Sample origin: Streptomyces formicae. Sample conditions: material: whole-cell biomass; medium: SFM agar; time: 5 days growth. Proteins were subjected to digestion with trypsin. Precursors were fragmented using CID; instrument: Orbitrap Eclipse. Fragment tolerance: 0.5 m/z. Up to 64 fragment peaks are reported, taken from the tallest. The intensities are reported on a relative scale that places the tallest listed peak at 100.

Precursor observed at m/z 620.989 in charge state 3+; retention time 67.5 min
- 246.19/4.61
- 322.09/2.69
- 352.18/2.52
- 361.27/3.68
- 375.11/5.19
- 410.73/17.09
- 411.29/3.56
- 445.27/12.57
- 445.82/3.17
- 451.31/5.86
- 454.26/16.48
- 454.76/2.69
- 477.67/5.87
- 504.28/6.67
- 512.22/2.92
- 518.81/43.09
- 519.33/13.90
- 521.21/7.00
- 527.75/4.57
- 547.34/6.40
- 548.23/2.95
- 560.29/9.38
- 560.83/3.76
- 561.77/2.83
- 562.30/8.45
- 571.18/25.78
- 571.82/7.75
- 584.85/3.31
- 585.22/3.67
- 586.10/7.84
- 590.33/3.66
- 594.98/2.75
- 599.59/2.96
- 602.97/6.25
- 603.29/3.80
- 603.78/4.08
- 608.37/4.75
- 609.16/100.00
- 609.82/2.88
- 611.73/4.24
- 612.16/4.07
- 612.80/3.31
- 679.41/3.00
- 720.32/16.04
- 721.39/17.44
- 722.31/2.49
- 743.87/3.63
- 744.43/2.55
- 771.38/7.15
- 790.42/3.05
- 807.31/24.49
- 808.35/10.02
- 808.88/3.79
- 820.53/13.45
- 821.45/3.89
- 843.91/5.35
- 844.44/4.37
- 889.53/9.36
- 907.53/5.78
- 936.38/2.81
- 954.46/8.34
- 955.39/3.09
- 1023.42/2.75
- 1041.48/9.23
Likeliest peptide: (tmtpro)-TTTIVSFSTDEEAR
Confidence: very strong
Chemical formula: C73[13C]7H130N18[15N]2O30
Calculated monoisotopic mass: 1859.9437 Da
Matched intensity: 48%
Backbone bonds with an ion: 10 of 13
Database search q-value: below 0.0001
Organism: Streptomyces formicae
Precursor neutral mass: 1859.945 Da
Labelled peaks: y2 at 246.19, b5++ at 410.73, b6++ at 454.26, y4 at 504.28, b7-H2O++ at 518.81, y9++ at 521.21, y10++ or b8++ at 571.18, b3-H2O at 590.33, b3 at 608.37, b10++ at 679.41, y6 at 720.32, b4 at 721.39, b4 M+1 at 722.31, b11++ at 743.87, y7 at 807.31, y7 M+1 at 808.35, b5 at 820.53, b5 M+1 at 821.45, b13++ at 843.91, b6-H2O at 889.53, b6 at 907.53, y8 at 954.46, y8 M+1 at 955.39, y9 at 1041.48